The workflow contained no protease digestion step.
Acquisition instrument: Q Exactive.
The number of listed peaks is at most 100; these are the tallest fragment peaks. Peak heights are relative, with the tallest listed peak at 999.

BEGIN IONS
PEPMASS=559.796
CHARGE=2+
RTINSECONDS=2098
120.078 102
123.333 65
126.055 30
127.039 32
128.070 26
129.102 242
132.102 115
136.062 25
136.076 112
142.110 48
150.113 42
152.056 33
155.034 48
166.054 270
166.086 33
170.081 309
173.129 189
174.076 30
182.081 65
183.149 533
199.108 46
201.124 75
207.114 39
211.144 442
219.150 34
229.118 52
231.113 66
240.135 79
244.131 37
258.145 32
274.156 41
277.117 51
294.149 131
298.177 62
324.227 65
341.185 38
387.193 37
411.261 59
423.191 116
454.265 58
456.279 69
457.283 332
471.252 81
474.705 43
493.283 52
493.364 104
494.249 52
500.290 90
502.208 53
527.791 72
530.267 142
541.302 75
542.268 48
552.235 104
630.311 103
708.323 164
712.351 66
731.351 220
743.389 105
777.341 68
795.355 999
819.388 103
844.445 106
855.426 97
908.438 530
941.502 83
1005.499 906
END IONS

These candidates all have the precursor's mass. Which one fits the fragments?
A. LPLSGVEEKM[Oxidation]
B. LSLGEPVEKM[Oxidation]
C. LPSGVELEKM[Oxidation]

Choose A, LPLSGVEEKM[Oxidation].

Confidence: very high, 99%
Assigned peaks: y7 at 795.355 | y9 at 1005.499 | a2 at 183.149 | y8 at 908.438 | b2 at 211.144 | y1 at 166.054 | int. LS-CO at 173.129 | y6 at 708.323 | y2 at 294.149 | y3 at 423.191 | y8-CH4SO at 844.445 | y4 at 552.235 | int. EK-H2O at 240.135 | int. LS at 201.124 | precursor-CH4SO(2+) at 527.791 | y7-H2O at 777.341 | b3 at 324.227 | int. PLS at 298.177 | b4 at 411.261 | int. PLSGV at 454.265 | y9-H2O(2+) at 494.249 | int. VE at 229.118 | int. SGV at 244.131 | int. EK at 258.145